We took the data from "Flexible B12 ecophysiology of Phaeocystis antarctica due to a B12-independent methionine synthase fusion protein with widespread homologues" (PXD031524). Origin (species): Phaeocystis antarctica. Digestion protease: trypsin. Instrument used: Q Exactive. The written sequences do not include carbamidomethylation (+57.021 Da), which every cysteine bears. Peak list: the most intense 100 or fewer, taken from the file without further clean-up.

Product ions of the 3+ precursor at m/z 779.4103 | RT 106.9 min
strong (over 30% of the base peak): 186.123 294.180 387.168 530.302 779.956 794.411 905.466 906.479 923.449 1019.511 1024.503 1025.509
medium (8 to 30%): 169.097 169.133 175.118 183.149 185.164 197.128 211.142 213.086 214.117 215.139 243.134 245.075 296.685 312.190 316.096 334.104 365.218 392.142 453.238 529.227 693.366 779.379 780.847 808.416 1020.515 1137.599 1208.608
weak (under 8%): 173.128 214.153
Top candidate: EGM[Oxidation]VVTLAPLTAITETYANGLR, 90%
Calculated mass: 2335.2093 Da
Intensity explained: 47%
Backbone bonds with an ion: 9 of 21
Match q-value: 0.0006
Peak assignments: 175.12 (y1) | 530.30 (y5) | 693.37 (y6) | 794.41 (y7) | 923.45 (y8) | 1024.50 (y9) | 1137.60 (y10) | 1208.61 (y11) | 334.10 (b3) | 316.10 (b3-H2O) | 169.10 (AP internal) | 183.15 (PL-CO internal) | 197.13 (TL-H2O internal) | 211.14 (PL internal) | 215.14 (TL internal) | 294.18 (PLT-H2O internal) | 312.19 (PLT internal) | 1025.51 (y9+i)